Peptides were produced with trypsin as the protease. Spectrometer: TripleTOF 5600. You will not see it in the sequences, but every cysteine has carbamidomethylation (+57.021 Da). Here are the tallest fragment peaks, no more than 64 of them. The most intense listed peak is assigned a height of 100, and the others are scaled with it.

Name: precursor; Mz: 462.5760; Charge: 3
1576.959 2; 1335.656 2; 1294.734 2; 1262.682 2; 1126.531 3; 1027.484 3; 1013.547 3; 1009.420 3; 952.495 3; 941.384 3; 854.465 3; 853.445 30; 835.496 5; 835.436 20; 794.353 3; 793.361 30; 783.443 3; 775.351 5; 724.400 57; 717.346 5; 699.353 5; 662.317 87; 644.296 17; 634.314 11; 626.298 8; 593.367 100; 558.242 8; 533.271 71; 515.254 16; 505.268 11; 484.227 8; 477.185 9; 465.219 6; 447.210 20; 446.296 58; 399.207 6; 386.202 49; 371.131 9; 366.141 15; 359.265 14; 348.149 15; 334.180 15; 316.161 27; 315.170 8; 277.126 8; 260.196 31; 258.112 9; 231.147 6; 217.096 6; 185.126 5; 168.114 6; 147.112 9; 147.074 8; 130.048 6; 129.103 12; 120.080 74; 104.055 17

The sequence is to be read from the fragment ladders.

The precursor sits at m/z 462.5760 with charge 3+, so the neutral mass is 1384.706 Da.

Reading from the C-terminal end, the y series starts at water plus a proton (19.018):
y1 147.112: +128.094 = K
y2 260.196: +113.084 = L/I
y3 359.265: +99.069 = V
y4 446.296: +87.031 = S
y5 593.367: +147.071 = F
y6 724.400: +131.033 = M
y7 853.445: +129.045 = E
MH+ minus the last y ion: 532.27 = residues not identified by this step

The b ions, taken from the N-terminus, build up from a proton (1.007):
b? 315.170: +314.163 = a gap (could be K + W, in either order)
b? 386.202: +71.032 = A
b? 533.271: +147.069 = F
b? 662.317: +129.046 = E
b? 793.361: +131.044 = M
b? 1126.531: +333.170 = residues not identified by this step
Difference between MH+ less water and the last b ion: 241.17 = a gap (could be K + L/I, in either order)

So far the sequence reads <gap 314.163>AFEMFSVLK, with masses in place of the unread parts. Each L may be isoleucine.

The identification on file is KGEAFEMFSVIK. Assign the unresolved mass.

Gap 314.163 -> KGE (314.159)
The peptide's calculated mass is 1384.706 Da.

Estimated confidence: 99%
Identified fragments:
  104.055 imm. M
  120.080 imm. F
  129.103 y1-H2O
  147.112 y1
  168.114 b2-H2O
  260.196 y2
  315.170 b3
  359.265 y3
  386.202 b4
  446.296 y4
  465.219 internal-MFSV
  515.254 b5-H2O
  533.271 b5
  593.367 y5
  634.314 a6
  644.296 b6-H2O
  662.317 b6
  724.400 y6
  775.351 b7-H2O
  793.361 b7
  835.436 y7-H2O
  853.445 y7
  1126.531 b10